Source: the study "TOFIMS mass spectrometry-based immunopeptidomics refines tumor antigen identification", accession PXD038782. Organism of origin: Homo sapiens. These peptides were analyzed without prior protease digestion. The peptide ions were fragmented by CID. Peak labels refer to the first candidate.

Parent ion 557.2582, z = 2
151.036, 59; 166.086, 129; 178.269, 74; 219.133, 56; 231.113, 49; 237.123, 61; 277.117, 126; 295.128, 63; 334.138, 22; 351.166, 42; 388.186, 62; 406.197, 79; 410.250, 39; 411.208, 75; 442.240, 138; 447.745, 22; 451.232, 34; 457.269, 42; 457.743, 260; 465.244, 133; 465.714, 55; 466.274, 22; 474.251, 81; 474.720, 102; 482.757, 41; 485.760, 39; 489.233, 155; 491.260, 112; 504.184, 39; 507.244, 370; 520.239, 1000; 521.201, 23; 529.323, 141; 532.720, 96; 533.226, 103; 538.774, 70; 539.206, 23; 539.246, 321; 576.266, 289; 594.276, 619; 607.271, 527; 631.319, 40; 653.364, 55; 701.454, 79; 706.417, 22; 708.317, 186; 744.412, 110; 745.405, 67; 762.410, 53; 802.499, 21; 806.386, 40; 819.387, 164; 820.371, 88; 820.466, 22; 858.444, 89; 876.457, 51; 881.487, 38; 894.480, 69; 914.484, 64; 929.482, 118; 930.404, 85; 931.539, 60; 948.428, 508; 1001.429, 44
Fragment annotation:
y1	166.086
y2-H2O	277.117
y2	295.128
b3-H2O	388.186
b3	406.197
b4-H2O	489.233
b4	507.244
y4	520.239
b5-H2O	576.266
b5	594.276
y5	607.271
y6	708.317
b7	819.387
b8	948.428
Call: EYLTSPQEF
Confidence: 0.99
PTMs: none | Chemical formula: C51H72N10O18 | Calculated monoisotopic mass: 1112.5026 Da | Precursor error: -0.7 ppm | Matched intensity: 54% | Backbone bonds with an ion: 5 of 8 | Observed mass: 1112.502 Da | Order not fixed by the main ion series: E1-L3, P6-Q7